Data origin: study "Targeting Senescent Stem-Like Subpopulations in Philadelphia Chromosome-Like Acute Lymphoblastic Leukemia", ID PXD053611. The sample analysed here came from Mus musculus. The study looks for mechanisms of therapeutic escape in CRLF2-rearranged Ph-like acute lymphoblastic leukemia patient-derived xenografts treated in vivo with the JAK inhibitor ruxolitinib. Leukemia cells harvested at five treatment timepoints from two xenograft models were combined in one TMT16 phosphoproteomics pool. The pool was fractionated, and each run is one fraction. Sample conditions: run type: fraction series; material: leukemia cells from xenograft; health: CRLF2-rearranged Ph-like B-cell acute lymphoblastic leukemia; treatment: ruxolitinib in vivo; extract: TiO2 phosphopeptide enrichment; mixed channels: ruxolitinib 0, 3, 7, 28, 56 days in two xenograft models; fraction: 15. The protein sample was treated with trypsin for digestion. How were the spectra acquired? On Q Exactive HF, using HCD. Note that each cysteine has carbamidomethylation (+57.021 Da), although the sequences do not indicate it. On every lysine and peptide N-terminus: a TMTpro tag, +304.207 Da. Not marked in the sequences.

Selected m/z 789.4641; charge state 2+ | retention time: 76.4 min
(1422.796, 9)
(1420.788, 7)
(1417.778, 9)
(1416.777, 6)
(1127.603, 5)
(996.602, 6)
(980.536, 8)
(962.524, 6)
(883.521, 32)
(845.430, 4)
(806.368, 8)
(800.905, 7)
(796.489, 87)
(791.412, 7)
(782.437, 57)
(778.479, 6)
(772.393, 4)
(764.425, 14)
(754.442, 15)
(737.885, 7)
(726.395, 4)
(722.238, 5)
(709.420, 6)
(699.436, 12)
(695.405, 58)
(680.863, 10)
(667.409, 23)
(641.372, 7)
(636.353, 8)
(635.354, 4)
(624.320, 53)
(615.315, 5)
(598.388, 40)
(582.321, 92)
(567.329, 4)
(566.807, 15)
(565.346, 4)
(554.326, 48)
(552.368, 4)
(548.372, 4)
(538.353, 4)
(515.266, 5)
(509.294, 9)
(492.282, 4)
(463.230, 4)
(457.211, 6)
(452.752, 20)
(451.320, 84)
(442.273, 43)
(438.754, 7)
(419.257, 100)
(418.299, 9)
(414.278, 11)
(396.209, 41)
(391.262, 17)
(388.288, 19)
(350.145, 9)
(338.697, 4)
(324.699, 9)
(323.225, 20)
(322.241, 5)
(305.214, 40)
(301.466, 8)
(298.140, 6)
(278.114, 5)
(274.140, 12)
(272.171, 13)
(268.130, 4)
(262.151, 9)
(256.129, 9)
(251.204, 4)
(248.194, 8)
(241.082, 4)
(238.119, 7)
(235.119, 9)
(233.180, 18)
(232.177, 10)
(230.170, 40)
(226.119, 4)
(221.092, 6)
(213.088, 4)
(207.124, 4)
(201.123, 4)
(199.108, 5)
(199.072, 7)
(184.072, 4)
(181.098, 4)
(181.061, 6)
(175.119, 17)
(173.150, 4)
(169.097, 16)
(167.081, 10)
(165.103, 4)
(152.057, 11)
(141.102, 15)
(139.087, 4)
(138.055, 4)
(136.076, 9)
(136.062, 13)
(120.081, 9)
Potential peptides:
  NYLSPTFK (0.99)
Formula: C62[13C]14H118N12[15N]4O19
Monoisotopic mass: 1576.9110 Da
Explained intensity: 52%
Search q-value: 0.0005
Observed mass: 1576.914 Da
Residues the ladder does not order: none
Assignments:
120.081,imm(F)
136.076,imm(Y)
181.098,int. PT-H2O
199.108,int. PT
201.123,int. LS
305.214,cleaved tag
391.262,a1
419.257,b1
451.320,y1
554.326,a2
582.321,b2
598.388,y2
667.409,a3
695.405,b3
699.436,y3
754.442,a4
764.425,b4-H2O
778.479,y4-H2O
782.437,b4
796.489,y4
883.521,y5
962.524,b6-H2O
980.536,b6
996.602,y6
1127.603,b7